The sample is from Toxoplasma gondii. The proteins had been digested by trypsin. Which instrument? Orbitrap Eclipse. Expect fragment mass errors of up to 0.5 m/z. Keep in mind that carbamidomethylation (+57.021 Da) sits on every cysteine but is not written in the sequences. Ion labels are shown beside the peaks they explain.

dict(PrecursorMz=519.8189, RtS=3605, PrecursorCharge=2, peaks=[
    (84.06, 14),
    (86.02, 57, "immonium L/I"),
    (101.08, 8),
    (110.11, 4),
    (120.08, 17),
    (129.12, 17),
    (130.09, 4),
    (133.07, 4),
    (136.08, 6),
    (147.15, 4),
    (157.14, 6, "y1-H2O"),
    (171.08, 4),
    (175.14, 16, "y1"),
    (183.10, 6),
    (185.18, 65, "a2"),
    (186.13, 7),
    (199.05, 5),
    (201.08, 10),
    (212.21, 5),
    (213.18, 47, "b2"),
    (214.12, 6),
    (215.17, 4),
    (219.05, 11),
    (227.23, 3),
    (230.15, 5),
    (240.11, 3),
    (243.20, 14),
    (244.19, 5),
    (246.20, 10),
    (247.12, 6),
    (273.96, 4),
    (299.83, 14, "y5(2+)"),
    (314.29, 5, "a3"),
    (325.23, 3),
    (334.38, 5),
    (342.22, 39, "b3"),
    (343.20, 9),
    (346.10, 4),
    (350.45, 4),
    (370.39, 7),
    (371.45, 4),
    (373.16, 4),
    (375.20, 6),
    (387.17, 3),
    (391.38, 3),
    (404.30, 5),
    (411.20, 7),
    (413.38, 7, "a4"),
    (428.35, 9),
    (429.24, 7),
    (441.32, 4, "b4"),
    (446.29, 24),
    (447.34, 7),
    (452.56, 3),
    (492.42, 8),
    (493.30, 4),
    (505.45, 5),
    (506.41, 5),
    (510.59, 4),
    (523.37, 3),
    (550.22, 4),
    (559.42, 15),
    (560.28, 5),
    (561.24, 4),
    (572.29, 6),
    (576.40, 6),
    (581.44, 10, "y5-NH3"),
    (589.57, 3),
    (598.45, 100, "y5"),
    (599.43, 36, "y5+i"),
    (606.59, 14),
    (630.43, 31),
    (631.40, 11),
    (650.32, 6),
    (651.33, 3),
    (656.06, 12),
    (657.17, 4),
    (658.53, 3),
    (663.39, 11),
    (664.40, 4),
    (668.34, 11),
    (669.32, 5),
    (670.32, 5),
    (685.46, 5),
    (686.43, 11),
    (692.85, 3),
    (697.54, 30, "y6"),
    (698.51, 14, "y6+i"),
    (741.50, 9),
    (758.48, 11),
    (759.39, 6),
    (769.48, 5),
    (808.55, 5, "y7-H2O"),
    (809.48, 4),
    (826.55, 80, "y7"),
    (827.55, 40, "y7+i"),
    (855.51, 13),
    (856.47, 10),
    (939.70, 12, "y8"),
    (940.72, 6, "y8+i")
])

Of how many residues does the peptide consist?
It has 9 residues.

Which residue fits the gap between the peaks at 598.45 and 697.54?
Delta = 99.09; match: valine (V) (residue mass 99.07).

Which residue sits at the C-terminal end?
Arginine (R)

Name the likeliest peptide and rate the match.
{"VLEVPNIVR": "99%"}

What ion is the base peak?
m/z 598.45 = y5; the last 5 residues (PNIVR), charge 1+.

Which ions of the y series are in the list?
y1, y5, y6, y7 and y8.

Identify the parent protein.
Alveolin domain containing intermediate filament IMC9 (ALV6, S8EUK4), residues 354 to 362.

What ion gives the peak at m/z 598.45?
The signal at m/z 598.45 corresponds to y5, namely the last 5 residues (PNIVR), charge 1+.